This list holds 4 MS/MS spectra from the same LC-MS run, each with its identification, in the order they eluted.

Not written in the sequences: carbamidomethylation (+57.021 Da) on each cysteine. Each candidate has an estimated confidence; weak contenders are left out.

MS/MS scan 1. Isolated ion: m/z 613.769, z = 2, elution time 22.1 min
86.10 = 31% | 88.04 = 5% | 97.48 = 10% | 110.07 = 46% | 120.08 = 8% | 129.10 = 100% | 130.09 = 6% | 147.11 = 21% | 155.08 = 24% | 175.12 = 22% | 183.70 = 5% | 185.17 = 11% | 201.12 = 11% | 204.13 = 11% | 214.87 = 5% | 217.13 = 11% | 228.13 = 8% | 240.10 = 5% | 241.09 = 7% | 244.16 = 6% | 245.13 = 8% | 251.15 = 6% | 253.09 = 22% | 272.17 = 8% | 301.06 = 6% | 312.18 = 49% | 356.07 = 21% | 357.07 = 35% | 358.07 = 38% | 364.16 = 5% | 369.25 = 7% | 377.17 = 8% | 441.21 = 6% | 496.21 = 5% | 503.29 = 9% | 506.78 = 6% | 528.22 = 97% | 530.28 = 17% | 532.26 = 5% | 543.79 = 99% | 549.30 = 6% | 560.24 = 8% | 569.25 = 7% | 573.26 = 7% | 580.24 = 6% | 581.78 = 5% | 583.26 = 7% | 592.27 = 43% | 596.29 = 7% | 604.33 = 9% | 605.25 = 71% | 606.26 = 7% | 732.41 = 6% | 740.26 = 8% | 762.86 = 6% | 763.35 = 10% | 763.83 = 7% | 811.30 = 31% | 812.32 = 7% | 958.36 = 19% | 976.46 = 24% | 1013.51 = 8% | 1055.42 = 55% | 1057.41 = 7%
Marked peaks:
147.11  y1
204.13  y2
364.16  y3
580.24  y5
740.26  y6
811.30  y7
958.36  y8
1055.42  y9
528.22  y9++
129.10  y1-H2O
130.09  y1-NH3
251.15  b2-H2O
605.25  p-NH3++
120.08  imm. F
ID: [Carbamyl]-KPFACSECGK
Confidence: 0.99

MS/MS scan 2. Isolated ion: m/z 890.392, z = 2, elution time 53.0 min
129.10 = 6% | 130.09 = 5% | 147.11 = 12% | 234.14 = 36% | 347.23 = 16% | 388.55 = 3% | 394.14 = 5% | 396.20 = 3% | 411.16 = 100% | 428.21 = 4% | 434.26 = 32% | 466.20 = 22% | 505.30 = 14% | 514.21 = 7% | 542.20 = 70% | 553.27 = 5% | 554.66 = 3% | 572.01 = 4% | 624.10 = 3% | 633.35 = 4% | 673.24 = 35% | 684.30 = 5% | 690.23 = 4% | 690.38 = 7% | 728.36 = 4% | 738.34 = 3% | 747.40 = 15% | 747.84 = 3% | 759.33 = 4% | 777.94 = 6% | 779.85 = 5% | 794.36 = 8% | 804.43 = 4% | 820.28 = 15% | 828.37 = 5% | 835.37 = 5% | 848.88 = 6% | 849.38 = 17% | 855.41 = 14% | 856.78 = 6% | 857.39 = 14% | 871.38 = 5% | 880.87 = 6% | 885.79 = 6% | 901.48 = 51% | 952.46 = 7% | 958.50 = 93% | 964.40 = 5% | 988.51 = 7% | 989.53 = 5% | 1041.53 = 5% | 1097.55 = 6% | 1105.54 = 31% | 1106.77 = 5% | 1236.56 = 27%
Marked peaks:
147.11  y1
234.14  y2
347.23  y3
434.26  y4
505.30  y5
633.35  y7
690.38  y8
747.40  y9
804.43  y10
901.48  y11
958.50  y12
129.10  y1-H2O
130.09  y1-NH3
411.16  b5-H2O
542.20  b6-H2O
673.24  b7-H2O
ID: Q[Deamidated]QGGGMMMGPGGGGAASLSK
Confidence: 0.90
Could also be: QQ[Deamidated]GGGMMMGPGGGGAASLSK 0.05
The site of the modification is ambiguous.

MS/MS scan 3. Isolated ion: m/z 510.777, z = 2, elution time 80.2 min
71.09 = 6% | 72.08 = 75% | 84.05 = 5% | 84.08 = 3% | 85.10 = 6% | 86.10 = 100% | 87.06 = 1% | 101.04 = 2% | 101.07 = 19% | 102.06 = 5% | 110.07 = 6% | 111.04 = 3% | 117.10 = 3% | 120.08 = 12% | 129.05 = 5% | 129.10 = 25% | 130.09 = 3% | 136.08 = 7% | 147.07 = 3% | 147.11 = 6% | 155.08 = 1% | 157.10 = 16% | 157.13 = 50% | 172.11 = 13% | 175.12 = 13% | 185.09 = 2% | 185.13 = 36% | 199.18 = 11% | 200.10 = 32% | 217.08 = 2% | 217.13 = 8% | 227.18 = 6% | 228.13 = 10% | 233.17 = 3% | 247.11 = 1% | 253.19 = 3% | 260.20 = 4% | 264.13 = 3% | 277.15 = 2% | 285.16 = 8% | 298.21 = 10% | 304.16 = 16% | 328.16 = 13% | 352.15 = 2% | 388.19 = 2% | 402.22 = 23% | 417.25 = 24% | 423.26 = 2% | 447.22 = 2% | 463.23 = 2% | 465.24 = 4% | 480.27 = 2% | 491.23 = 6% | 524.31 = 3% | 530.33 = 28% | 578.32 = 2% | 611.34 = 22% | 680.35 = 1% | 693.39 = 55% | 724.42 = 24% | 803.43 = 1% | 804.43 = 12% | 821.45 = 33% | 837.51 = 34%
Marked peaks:
175.12  y1
304.16  y2
417.25  y3
530.33  y4
693.39  y5
821.45  y6
101.04  b1
200.10  b2
328.16  b3
491.23  b4
803.43  y6-H2O
804.43  y6-NH3
402.22  y6-H2O++
172.11  a2
463.23  a4
199.18  internal-LI-CO
227.18  internal-LI
228.13  internal-VQ
277.15  internal-YL
72.08  imm. V
84.05  imm. E-H2O
86.10  imm. L/I
101.07  imm. Q
102.06  imm. E
136.08  imm. Y
ID: [Carbamyl]-GVQYLIER
Confidence: 0.99

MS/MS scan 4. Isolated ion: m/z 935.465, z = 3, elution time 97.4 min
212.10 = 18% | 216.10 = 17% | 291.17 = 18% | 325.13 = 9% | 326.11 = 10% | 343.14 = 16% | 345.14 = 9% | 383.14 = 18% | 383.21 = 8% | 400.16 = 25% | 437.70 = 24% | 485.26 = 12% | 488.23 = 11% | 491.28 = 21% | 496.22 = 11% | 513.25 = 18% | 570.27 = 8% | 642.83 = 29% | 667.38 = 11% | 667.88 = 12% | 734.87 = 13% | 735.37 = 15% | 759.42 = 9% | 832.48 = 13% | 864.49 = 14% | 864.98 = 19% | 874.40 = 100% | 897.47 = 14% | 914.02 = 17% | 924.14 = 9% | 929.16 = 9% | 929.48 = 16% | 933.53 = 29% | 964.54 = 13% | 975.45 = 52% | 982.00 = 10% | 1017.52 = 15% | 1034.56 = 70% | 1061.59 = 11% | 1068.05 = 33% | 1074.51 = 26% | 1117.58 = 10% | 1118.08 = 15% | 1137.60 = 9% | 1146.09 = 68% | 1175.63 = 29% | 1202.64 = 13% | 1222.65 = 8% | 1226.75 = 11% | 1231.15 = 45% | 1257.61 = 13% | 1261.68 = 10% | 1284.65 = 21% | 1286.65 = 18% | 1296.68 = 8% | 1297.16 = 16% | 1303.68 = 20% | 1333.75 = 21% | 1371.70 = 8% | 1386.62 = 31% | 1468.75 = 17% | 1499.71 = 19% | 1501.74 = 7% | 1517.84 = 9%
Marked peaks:
1034.56  y9
982.00  y17++
1017.52  y18++
1068.05  y19++
1117.58  y20++
1146.09  y21++
1202.64  y22++
1231.15  y23++
1296.68  y24++
212.10  b2
343.14  b3
400.16  b4
513.25  b5
570.27  b6
325.13  b3-H2O
326.11  b3-NH3
383.14  b4-NH3
496.22  b5-NH3
485.26  a5
929.48  p-NH3+++
1118.08  y20++ iso1
ID: NPMGIGVTATNFTTHNIPQTFTTAIR at M+1
Confidence: 0.90

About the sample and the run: The sample material stems from Homo sapiens. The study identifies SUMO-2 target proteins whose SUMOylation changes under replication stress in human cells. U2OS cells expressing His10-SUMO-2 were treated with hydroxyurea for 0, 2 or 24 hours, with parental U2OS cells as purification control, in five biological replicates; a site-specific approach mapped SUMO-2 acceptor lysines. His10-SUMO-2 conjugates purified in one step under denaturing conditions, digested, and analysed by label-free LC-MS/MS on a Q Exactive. Sample conditions: strain: U2OS; treatment: untreated; time: 0 h; extract: His10-SUMO-2 conjugate purification (denaturing). Proteolysis: trypsin. Peptides were fragmented with HCD.